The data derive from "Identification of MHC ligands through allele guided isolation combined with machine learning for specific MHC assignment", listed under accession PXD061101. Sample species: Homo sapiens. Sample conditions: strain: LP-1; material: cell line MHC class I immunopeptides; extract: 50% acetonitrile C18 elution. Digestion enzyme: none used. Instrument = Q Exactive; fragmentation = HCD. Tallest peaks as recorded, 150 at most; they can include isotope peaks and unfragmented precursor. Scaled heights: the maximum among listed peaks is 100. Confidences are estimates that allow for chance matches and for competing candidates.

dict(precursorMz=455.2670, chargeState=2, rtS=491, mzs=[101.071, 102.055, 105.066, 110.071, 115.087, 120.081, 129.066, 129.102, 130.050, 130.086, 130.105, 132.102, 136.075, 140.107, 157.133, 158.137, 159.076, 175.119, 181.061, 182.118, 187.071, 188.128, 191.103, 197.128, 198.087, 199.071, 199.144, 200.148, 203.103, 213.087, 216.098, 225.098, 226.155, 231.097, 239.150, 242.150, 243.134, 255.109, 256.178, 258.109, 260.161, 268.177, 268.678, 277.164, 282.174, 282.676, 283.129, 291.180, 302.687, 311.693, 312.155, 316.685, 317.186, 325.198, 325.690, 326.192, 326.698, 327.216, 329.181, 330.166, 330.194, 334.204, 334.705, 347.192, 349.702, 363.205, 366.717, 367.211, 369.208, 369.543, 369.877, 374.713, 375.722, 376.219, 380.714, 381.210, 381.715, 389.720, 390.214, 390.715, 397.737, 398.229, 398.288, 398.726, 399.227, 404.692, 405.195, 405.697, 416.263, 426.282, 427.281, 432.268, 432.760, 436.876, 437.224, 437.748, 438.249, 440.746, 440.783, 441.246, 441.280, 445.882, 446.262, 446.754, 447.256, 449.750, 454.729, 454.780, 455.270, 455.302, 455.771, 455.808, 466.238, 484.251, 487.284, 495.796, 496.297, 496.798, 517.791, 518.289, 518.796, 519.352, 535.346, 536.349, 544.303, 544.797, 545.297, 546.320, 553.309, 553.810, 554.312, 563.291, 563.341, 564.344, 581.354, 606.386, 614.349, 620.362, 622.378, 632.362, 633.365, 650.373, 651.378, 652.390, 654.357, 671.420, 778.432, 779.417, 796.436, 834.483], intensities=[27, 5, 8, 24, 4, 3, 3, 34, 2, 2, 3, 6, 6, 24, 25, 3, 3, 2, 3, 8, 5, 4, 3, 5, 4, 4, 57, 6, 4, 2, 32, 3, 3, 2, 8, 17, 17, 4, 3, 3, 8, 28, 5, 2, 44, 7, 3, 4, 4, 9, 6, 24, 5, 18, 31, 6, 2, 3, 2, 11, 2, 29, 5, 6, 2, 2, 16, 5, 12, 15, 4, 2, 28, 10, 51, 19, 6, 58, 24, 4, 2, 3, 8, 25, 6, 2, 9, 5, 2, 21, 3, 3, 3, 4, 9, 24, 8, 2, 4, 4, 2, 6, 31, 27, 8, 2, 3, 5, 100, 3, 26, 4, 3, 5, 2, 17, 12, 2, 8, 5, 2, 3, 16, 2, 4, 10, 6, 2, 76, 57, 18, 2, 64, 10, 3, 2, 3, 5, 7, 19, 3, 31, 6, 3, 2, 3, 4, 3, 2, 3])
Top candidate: VRAVHSQL, probability 0.99
Calculated mass: 908.5192 Da | Bond coverage: 6 of 7 | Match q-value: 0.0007 | From protein: Cyclin-F (CCNF, P41002) | Protein positions: 55-62 | Taxon: Homo sapiens | Observed mass: 908.519 Da | Residues whose order the peaks leave open: V1-R2
Interpreted peaks:
  455.270 p++
  563.341 b5+
  389.720 b7++
  380.714 b7-H2O++
  282.174 b5++
  325.690 b6++
  446.262 p-H2O++
  650.373 b6+
  446.754 p-NH3++
  101.071 immonium Q
  455.771 p++ iso1
  316.685 b6-H2O++
  110.071 immonium H
  426.282 b4+
  381.210 b7-NH3++
  632.362 b6-H2O+
  243.134 y2-NH3+
  242.150 y2-H2O+
  535.346 a5+
  330.166 y3-NH3+
  564.344 b5+ iso1
  398.288 a4+
  260.161 y2+
  239.150 b2-NH3+
  447.256 p-NH3++ iso1
  282.676 b5++ iso1
  622.378 a6+
  347.192 y3+
  651.378 b6+ iso1
  381.715 b7-NH3++ iso1
  132.102 y1+
  326.192 b6++ iso1
  484.251 y4+
  317.186 b6-H2O++ iso1
  778.432 b7+
  633.365 b6-H2O+ iso1
  256.178 b2+
  327.216 b3+
  466.238 y4-H2O+
  546.320 b5-NH3+
  536.349 a5+ iso1
  654.357 y6+
  329.181 y3-H2O+